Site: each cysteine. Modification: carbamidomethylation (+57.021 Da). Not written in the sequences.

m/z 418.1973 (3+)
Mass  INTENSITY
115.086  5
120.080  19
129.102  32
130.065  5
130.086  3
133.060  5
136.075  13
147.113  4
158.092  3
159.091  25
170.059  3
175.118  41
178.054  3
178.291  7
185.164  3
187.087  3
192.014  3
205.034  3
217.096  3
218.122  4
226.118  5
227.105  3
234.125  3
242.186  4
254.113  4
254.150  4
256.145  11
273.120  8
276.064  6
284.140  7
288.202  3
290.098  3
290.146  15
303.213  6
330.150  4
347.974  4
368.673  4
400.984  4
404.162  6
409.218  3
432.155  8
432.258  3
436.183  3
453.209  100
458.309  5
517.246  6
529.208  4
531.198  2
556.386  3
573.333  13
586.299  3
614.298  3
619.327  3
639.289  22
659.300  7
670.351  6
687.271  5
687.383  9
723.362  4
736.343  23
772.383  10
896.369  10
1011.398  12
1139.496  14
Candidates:
  IKDCPWYDR | 0.99
PTMs: only the fixed ones | Formula: C56H81N15O16S | Theoretical neutral mass: 1251.5706 Da | Mass error: -0.5 ppm | Explained intensity: 60% | Cleavages seen: 8 of 8 | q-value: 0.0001 | Order taken from the database: none
Fragment annotation: 136.075 [immonium Y], 158.092 [y1-NH3], 159.091 [immonium W], 175.118 [y1], 227.105 [y3++], 242.186 [b2], 256.145 [internal PW-CO], 273.120 [y2-NH3], 276.064 [internal DC], 284.140 [internal PW], 290.146 [y2], 368.673 [y5++], 404.162 [internal KDC], 436.183 [y3-NH3], 453.209 [y3], 517.246 [b4], 586.299 [a5], 614.298 [b5], 639.289 [y4], 736.343 [y5], 896.369 [y6], 1011.398 [y7], 1139.496 [y8]

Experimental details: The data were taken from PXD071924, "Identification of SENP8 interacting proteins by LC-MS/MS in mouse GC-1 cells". The sample under study is from Mus musculus. Experimental condition: strain: GC-1 spermatogonial cell line; material: cell lysate; genotype: Flag-SENP8 overexpression; extract: anti-Flag immunoprecipitation, in-gel digest. The peptides come from proteins digested with trypsin. MS/MS acquired on Orbitrap Fusion Lumos. The peak lists were processed by MaxQuant, which moves fragments of known charge to their 1+ m/z.